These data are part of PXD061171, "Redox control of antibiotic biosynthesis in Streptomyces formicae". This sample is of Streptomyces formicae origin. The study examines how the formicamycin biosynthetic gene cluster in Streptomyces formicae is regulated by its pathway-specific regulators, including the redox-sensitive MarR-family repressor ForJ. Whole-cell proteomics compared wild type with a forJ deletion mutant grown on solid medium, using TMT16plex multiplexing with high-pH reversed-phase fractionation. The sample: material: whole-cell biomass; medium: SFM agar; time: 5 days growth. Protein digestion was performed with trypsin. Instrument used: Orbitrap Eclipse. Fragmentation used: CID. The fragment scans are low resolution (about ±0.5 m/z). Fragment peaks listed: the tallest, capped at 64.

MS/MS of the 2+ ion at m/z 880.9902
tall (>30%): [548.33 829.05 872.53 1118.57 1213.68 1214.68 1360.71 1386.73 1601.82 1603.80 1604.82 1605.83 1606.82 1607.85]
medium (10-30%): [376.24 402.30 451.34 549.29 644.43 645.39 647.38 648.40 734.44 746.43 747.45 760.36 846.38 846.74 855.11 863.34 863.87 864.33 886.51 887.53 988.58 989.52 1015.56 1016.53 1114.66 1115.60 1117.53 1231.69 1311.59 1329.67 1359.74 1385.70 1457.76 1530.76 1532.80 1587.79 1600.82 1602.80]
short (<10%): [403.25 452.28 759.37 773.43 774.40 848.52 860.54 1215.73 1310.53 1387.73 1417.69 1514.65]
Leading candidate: [TMTpro]-AGDVVELEIEGLGR (near certain, 99%)
Elemental formula: C70[13C]7H130N18[15N]2O26
Explained intensity: 23%
From protein: 2-hydroxyhepta-2,4-diene-1,7-dioate isomerase (KY5_3012c, A0A291Q8A1)
Position in protein: 264-277
Neutral mass: 1759.966 Da
Residues the ladder does not order: G2-D3, I9-E10, G11-R14
Explained peaks: b1 = 376.24, y4 = 402.30, y4 isotope = 403.25, b3 = 548.33, b3 isotope = 549.29, y6 = 644.43, b4 = 647.38, b4 isotope = 648.40, b5 = 746.43, y7 = 773.43, y8 = 886.51, b7 = 988.58, y9 = 1015.56, y10 = 1114.66, b8 = 1117.53, y11 = 1213.68, b10 = 1359.74, y13 = 1385.70